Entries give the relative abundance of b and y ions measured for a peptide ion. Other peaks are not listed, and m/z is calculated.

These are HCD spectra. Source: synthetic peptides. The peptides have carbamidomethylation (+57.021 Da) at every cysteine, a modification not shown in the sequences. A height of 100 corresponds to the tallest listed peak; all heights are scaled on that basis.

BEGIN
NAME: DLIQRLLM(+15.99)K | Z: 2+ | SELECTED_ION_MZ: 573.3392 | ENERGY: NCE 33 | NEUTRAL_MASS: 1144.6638
|m/z|INTENSITY|annotation|
|---:|---:|---:|
|147.113|90|y1|
|229.118|85|b2|
|294.148|80|y2|
|313.685|5|b5^2|
|342.202|15|b3|
|370.227|15|b6^2|
|402.742|15|y6^2|
|407.232|20|y3|
|426.769|15|b7^2|
|459.284|100|y7^2|
|500.286|10|b8^2|
|515.826|100|y8^2|
|520.316|10|y4|
|626.362|25|b5|
|676.417|20|y5|
|739.446|45|b6|
|804.476|80|y6|
|852.530|85|b7|
|917.560|40|y7|
|999.566|30|b8|
END

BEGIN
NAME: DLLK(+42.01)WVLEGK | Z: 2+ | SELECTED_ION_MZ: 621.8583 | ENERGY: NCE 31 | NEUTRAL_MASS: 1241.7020
|m/z|INTENSITY|annotation|
|---:|---:|---:|
|204.134|31|y2|
|229.118|72|b2|
|333.177|20|y3|
|342.202|13|b3|
|446.261|38|y4|
|451.261|17|y7^2|
|507.803|11|y8^2|
|512.308|6|b4|
|545.329|30|y5|
|698.387|7|b5|
|731.409|100|y6|
|901.514|80|y7|
|1014.598|45|y8|
END

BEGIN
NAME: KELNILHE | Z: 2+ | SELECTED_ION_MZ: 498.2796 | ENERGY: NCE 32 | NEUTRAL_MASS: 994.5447
|m/z|INTENSITY|annotation|
|---:|---:|---:|
|148.060|3|y1|
|258.145|6|b2|
|285.119|100|y2|
|371.229|6|b3|
|398.203|24|y3|
|424.753|13|b7^2|
|485.272|4|b4|
|511.287|7|y4|
|598.356|19|b5|
|625.330|15|y5|
|711.440|30|b6|
|738.414|35|y6|
|867.457|30|y7|
END

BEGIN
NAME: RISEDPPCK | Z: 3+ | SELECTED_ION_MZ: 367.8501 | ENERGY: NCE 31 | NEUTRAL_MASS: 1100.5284
|m/z|INTENSITY|annotation|
|---:|---:|---:|
|147.113|9|y1|
|251.128|36|y4^2|
|270.192|25|b2|
|307.143|38|y2|
|357.224|32|b3|
|404.196|100|y3|
|486.267|66|b4|
|501.249|76|y4|
|601.294|76|b5|
END

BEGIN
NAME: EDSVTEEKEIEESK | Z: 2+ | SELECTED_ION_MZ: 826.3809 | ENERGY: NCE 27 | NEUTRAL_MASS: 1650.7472
|m/z|INTENSITY|annotation|
|---:|---:|---:|
|147.113|13|y1|
|234.145|61|y2|
|245.077|10|b2|
|332.109|29|b3|
|363.187|22|y3|
|431.177|6|b4|
|492.230|26|y4|
|532.225|6|b5|
|560.772|2|y9^2|
|605.314|13|y5|
|611.296|29|y10^2|
|645.291|1|b11^2|
|660.830|15|y11^2|
|704.346|100|y12^2|
|709.812|3|b12^2|
|734.357|21|y6|
|761.860|24|y13^2|
|790.310|6|b7|
|862.452|24|y7|
|918.405|2|b8|
|991.494|29|y8|
|1047.448|12|b9|
|1120.537|29|y9|
|1160.532|12|b10|
|1221.584|68|y10|
|1289.574|12|b11|
|1320.653|7|y11|
|1407.685|5|y12|
|1418.617|18|b12|
|1505.649|6|b13|
END

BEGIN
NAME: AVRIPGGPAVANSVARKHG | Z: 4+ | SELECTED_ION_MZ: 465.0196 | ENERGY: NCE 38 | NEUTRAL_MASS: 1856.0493
|m/z|INTENSITY|annotation|
|---:|---:|---:|
|171.113|37|b2|
|213.098|35|y2|
|327.214|41|b3|
|374.727|8|b8^2|
|377.720|6|y7^2|
|402.895|6|y12^3|
|434.741|17|y8^2|
|440.298|18|b4|
|470.260|35|y9^2|
|497.294|4|y4|
|519.794|23|y10^2|
|555.312|17|y11^2|
|568.331|33|y5|
|594.372|17|b6|
|603.839|6|y12^2|
|632.349|4|y13^2|
|651.394|100|b7|
|667.400|21|y6|
|754.432|33|y7|
|819.484|11|b9|
|868.475|28|y8|
|939.512|36|y9|
|1109.617|7|y11|
END

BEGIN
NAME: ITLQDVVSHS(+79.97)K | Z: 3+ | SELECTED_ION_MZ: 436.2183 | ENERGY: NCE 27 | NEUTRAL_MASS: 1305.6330
|m/z|INTENSITY|annotation|
|---:|---:|---:|
|147.113|43|y1|
|215.139|98|b2|
|490.216|20|y8^2|
|538.202|34|y4|
|546.758|66|y9^2|
|571.309|34|b5|
|597.282|100|y10^2|
|637.271|23|y5|
|736.339|21|y6|
|851.366|56|y7|
END

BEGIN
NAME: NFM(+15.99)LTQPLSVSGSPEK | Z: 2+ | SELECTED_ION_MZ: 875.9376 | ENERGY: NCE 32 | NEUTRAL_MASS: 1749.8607
|m/z|INTENSITY|annotation|
|---:|---:|---:|
|147.113|9|y1|
|262.119|21|b2|
|276.155|3|y2|
|373.208|26|y3|
|409.154|57|b3|
|460.240|8|y4|
|517.262|8|y5|
|604.294|24|y6|
|623.286|7|b5|
|703.362|7|y7|
|751.344|4|b6|
|790.394|18|y8|
|903.478|5|y9|
|1000.531|100|y10|
|1128.589|15|y11|
|1229.637|30|y12|
|1342.721|15|y13|
|1489.757|3|y14|
END